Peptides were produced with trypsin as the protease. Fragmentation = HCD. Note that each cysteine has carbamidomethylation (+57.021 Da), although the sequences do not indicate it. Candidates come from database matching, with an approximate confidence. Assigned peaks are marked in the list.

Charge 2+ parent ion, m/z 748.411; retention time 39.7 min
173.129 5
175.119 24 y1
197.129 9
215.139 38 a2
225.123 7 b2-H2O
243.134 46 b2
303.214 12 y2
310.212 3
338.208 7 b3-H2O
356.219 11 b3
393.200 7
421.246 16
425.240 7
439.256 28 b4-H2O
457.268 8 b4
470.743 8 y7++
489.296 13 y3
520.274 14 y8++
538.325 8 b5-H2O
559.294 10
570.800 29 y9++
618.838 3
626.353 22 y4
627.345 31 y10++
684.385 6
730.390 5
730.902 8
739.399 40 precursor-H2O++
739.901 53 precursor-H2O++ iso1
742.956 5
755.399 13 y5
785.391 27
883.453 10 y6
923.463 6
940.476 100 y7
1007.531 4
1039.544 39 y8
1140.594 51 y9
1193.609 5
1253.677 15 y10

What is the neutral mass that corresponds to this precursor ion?
It comes to 1494.807 Da, via (m/z − 1.00728) × 2.

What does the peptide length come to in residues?
Its length is 12 residues.

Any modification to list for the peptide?
No reportable modification.

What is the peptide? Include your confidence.
* ELLTVGQEHWKR, 0.99

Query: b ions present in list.
b2, b3 and b4.

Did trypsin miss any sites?
1, C-terminal to K11.